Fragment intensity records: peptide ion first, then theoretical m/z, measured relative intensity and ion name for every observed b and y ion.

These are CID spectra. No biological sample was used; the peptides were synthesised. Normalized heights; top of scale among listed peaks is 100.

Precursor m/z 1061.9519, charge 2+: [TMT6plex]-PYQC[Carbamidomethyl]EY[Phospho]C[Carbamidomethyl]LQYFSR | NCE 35
327.223 / 2 "b(1)+", 409.219 / 19 "y(3)+", 487.232 / 5 "y(7)++", 490.286 / 41 "b(2)+", 572.283 / 67 "y(4)+", 608.746 / 3 "y(8)++", 618.345 / 90 "b(3)+", 673.268 / 15 "y(9)++", 700.341 / 53 "y(5)+", 753.283 / 4 "y(10)++"
778.376 / 39 "b(4)+", 813.425 / 33 "y(6)+", 817.312 / 27 "y(11)++", 907.418 / 100 "b(5)+", 973.456 / 56 "y(7)+", 1150.448 / 46 "b(6)+", 1216.486 / 51 "y(8)+", 1310.478 / 37 "b(7)+", 1345.528 / 13 "y(9)+", 1423.562 / 44 "b(8)+"
1505.559 / 29 "y(10)+", 1551.621 / 70 "b(9)+", 1633.617 / 12 "y(11)+", 1714.684 / 34 "b(10)+", 1796.681 / 14 "y(12)+", 1861.753 / 25 "b(11)+", 1948.785 / 23 "b(12)+"

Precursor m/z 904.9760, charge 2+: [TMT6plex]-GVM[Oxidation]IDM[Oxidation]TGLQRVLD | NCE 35
732.381 / 25 "b(11)++", 761.406 / 100 "b(5)+", 781.915 / 50 "b(12)++", 838.457 / 100 "b(13)++", 1048.546 / 100 "y(9)+"

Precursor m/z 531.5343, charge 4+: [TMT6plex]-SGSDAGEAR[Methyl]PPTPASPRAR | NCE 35
175.119 / 1 "y(1)+", 250.159 / 2 "y(4)++", 317.202 / 2 "b(1)+", 350.533 / 5 "y(10)+++", 374.224 / 1 "b(2)+", 377.720 / 8 "y(7)++", 402.257 / 7 "y(3)+", 407.239 / 1 "y(11)+++", 428.243 / 2 "y(8)++", 430.918 / 100 "y(12)+++"
461.256 / 2 "b(3)+", 473.932 / 2 "y(13)+++", 476.770 / 7 "y(9)++", 492.939 / 3 "y(14)+++", 499.310 / 10 "y(4)+", 516.618 / 100 "y(15)+++", 525.296 / 18 "y(10)++", 537.773 / 3 "b(9)++", 554.961 / 1 "y(16)+++", 576.283 / 28 "b(4)+"
586.342 / 3 "y(5)+", 602.978 / 3 "y(18)+++", 610.355 / 1 "y(11)++", 626.660 / 4 "b(17)+++", 634.825 / 2 "b(11)++", 645.873 / 5 "y(12)++", 647.320 / 6 "b(5)+", 650.339 / 6 "b(18)+++", 657.379 / 15 "y(6)+", 685.349 / 15 "b(12)++"
704.341 / 5 "b(6)+", 710.394 / 2 "y(13)++", 738.905 / 3 "y(14)++", 754.432 / 3 "y(7)+", 769.394 / 3 "b(14)++", 774.424 / 3 "y(15)++", 812.910 / 1 "b(15)++", 831.937 / 2 "y(16)++", 833.384 / 22 "b(7)+", 904.421 / 4 "b(8)+"

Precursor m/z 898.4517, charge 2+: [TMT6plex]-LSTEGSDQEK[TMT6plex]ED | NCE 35
343.254 / 27 "b(1)+", 430.286 / 24 "b(2)+", 531.334 / 15 "b(3)+", 620.345 / 44 "y(3)+", 633.288 / 10 "y(9)++", 660.377 / 51 "b(4)+", 717.398 / 15 "b(5)+", 727.328 / 5 "y(11)++", 749.388 / 12 "y(4)+", 804.430 / 12 "b(6)+"
877.446 / 73 "y(5)+", 919.457 / 100 "b(7)+", 992.473 / 10 "y(6)+", 1047.516 / 10 "b(8)+", 1079.505 / 10 "y(7)+", 1136.527 / 41 "y(8)+", 1176.558 / 20 "b(9)+", 1265.569 / 7 "y(9)+", 1366.617 / 7 "y(10)+", 1453.649 / 17 "y(11)+"